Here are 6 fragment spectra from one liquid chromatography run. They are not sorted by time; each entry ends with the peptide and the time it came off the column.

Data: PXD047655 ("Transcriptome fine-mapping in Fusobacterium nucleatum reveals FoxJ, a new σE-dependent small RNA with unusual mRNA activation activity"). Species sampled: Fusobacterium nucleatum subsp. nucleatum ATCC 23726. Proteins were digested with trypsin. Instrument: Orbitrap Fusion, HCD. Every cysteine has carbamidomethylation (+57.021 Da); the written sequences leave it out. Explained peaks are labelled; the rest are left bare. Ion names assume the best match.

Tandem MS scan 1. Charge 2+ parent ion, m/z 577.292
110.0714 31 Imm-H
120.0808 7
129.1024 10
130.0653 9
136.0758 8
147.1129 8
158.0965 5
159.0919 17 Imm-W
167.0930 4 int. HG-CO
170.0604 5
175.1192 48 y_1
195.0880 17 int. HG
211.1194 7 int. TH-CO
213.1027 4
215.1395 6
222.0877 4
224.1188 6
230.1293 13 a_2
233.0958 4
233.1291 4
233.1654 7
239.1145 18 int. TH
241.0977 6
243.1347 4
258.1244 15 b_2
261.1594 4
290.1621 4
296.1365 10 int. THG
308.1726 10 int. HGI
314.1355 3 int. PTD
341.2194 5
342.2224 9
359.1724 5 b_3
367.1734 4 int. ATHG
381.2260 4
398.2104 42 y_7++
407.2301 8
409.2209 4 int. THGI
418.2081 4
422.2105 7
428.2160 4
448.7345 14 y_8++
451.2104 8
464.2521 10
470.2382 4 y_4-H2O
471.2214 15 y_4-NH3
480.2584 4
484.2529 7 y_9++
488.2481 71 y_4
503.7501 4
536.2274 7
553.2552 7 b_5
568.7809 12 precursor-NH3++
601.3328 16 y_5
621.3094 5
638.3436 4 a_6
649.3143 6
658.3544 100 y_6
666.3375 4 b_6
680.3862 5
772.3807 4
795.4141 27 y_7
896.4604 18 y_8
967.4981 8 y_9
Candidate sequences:
#1 WATHGIPTDR (99%)
Retention time: 51.4 min

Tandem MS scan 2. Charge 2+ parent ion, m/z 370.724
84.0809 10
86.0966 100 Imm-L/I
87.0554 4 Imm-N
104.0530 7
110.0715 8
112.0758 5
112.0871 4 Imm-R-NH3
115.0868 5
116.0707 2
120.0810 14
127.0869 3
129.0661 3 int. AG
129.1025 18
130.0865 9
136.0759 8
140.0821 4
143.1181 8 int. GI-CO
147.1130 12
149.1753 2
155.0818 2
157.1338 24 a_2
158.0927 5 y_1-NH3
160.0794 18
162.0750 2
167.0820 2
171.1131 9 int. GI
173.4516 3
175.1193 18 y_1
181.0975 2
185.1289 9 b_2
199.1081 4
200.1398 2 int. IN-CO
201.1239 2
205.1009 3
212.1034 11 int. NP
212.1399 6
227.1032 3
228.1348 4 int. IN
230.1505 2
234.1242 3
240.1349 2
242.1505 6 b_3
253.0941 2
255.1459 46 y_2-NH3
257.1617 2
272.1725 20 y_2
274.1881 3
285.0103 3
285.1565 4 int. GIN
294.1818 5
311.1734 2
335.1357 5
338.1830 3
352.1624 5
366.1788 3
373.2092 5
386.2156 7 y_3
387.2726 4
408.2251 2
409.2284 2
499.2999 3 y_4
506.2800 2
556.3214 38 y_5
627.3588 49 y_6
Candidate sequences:
#1 IAGINPR (99%)
Retention time: 44.9 min

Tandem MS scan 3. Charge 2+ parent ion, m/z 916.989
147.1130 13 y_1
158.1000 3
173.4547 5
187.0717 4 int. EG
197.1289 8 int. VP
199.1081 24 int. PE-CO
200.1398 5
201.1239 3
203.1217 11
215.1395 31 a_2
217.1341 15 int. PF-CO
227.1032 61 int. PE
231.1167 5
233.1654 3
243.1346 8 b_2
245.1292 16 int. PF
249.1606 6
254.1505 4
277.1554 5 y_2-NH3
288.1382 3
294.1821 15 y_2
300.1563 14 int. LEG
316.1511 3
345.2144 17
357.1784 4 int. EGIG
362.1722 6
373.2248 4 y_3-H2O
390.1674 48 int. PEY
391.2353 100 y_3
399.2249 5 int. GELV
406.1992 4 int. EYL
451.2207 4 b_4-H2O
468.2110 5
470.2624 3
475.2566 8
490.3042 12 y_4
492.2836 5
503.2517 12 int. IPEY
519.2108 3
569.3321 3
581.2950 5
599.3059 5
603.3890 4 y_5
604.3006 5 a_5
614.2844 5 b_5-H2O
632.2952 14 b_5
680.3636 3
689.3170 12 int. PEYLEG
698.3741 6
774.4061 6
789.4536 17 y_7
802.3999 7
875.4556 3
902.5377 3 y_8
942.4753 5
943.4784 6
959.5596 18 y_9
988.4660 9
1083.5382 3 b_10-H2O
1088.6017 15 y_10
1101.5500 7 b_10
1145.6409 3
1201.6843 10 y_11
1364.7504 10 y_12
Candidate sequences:
#1 EIPEYLEGIGELVPFK (99%)
Retention time: 127.5 min

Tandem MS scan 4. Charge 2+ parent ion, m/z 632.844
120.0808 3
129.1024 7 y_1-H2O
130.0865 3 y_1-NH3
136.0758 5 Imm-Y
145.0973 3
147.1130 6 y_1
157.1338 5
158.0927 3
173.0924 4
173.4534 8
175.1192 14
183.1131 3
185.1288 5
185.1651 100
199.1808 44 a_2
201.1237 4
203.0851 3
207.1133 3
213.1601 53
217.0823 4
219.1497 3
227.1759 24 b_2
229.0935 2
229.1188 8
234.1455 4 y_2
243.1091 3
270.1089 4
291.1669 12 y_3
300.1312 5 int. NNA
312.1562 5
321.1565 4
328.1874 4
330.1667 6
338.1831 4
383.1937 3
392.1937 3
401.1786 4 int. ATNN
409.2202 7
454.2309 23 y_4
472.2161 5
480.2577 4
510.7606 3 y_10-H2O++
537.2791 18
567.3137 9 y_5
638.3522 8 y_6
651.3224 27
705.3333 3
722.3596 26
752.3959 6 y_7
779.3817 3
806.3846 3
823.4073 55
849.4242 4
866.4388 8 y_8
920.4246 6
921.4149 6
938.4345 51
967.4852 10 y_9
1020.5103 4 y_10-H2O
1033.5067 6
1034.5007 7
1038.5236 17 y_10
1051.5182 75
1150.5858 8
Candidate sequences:
#1 LLATNNALYGSK (90%)
Likely co-fragmented peptide: IVLDTANGAAYR (2+, m/z 632.34): 175.1192 y_1, 213.1601 b_2, 338.1831 y_2, 409.2202 y_3, 480.2577 y_4, 537.2791 y_5, 651.3224 y_6, 722.3596 y_7, 823.4073 y_8, 938.4345 y_9, 1051.5182 y_10, 1150.5858 y_11
Retention time: 61.7 min

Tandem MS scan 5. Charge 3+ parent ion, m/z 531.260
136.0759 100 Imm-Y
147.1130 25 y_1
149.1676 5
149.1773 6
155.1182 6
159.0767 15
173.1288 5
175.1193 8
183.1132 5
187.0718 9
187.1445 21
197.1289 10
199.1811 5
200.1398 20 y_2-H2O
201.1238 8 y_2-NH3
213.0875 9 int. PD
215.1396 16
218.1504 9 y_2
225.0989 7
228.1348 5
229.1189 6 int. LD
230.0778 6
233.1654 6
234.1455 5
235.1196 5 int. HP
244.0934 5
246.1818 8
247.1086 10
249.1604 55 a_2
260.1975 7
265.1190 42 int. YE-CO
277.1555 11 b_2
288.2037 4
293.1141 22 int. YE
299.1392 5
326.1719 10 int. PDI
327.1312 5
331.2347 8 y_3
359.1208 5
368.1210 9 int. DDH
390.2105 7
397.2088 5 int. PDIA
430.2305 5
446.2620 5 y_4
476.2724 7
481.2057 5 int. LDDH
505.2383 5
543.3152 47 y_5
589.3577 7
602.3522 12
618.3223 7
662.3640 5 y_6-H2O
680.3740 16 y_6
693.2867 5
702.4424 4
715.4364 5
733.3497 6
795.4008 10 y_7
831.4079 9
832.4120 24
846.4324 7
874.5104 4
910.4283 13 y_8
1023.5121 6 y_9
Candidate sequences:
#1 LYEYLDDHPDIAK (99%)
Retention time: 69.7 min

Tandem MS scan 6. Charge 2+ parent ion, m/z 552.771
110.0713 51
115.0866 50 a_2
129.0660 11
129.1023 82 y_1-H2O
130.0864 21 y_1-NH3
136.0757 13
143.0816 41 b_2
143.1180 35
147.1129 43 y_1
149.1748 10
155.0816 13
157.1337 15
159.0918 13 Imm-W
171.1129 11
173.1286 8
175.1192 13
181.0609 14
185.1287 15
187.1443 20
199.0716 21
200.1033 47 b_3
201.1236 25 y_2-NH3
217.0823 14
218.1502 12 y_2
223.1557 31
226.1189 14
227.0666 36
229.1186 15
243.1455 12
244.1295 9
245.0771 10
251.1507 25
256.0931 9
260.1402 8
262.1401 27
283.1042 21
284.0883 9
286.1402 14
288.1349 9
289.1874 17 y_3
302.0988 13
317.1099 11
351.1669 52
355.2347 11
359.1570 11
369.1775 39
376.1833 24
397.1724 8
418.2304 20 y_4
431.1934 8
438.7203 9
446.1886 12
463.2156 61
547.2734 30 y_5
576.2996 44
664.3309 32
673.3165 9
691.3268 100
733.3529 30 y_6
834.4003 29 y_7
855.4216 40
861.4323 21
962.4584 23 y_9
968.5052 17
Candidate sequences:
#1 AAGATWEEAAK (99%)
Retention time: 50.3 min